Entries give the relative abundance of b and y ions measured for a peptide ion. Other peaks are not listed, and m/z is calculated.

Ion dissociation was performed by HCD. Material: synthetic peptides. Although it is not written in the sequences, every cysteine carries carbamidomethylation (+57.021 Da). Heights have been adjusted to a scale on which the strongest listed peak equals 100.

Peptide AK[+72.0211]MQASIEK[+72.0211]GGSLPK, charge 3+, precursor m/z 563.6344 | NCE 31
244.166:100%[y2] 558.325:64%[y6] 758.441:43%[y7] 272.160:39%[b2] 887.483:39%[y8]
602.297:29%[b5] 147.113:21%[y1] 531.260:18%[b4] 689.329:15%[b6] 403.201:15%[b3]
501.303:10%[y5] 379.724:8%[y7^2] 266.133:7%[b4^2] 357.250:6%[y3] 444.282:6%[y4]
1000.567:5%[y9] 802.413:5%[b7] 931.455:5%[b8] 1158.636:3%[y11] 301.652:3%[b5^2]
345.168:3%[b6^2] 500.787:2%[y9^2] 251.155:2%[y5^2] 1087.599:2%[y10] 643.851:1%[y12^2]
444.245:1%[y8^2] 566.289:1%[b9^2]

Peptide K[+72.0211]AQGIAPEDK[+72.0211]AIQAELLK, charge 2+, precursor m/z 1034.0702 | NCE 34
1426.779:100%[y12] 272.160:60%[b2] 1497.816:60%[y13] 400.219:53%[b3] 457.241:39%[b4]
701.419:33%[y6] 814.503:22%[y7] 1085.656:20%[y9] 147.113:20%[y1] 573.361:19%[y5]
885.540:18%[y8] 570.325:15%[b5] 1200.683:14%[y10] 502.324:13%[y4] 260.197:11%[y2]
641.362:11%[b6] 1667.921:9%[y15] 373.281:8%[y3] 713.893:7%[y12^2] 543.332:7%[y9^2]
982.484:5%[b9]

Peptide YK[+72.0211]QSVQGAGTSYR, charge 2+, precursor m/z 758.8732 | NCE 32
1153.560:100%[y11] 175.119:62%[y1] 839.401:59%[y8] 1025.501:55%[y10] 364.187:51%[b2]
711.342:33%[y7] 938.469:20%[y9] 420.204:13%[y8^2] 583.283:12%[y5] 492.245:11%[b3]
654.321:6%[y6] 432.217:5%[b7^2] 934.463:4%[b8] 579.277:3%[b4] 678.346:3%[b5]
526.262:2%[y4] 1353.676:2%[y12] 338.182:2%[y2] 1179.564:2%[b11]

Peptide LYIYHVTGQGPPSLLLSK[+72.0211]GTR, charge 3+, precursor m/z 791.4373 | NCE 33
1143.673:100%[y10] 733.420:83%[y6] 620.336:79%[y5] 846.504:74%[y7] 1132.579:70%[b10]
620.867:46%[y11^2] 1075.557:28%[b9] 1046.620:27%[y9] 277.155:27%[b2] 533.304:27%[y4]
175.119:25%[y1] 959.588:25%[y8] 333.188:24%[y3] 789.429:23%[b6] 690.361:15%[b5]
890.477:15%[b7] 1240.726:10%[y11] 390.239:9%[b3] 1297.747:9%[y12] 566.793:8%[b10^2]
947.499:6%[b8] 615.319:6%[b11^2] 276.167:5%[y2]

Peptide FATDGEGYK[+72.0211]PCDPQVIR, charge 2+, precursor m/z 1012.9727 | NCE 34
612.383:100%[y5] 175.119:11%[y1] 219.113:9%[b2] 1404.694:5%[y11] 288.203:4%[y2]
1590.758:3%[y13] 435.187:3%[b4] 727.410:3%[y6] 320.160:2%[b3] 387.271:2%[y3]
678.273:2%[b7] 621.251:2%[b6] 649.772:2%[b11^2]

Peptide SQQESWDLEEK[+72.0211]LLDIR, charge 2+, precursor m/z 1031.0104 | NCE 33
288.203:100%[y2] 1315.710:36%[y10] 1087.599:34%[y8] 1588.822:29%[y12] 216.098:27%[b2]
1501.790:26%[y11] 1200.683:25%[y9] 175.119:21%[y1] 403.230:19%[y3] 958.557:18%[y7]
829.514:13%[y6] 516.314:11%[y4] 1717.864:11%[y13] 344.156:11%[b3] 629.398:10%[y5]
473.199:6%[b4] 1845.923:5%[y14] 746.310:4%[b6]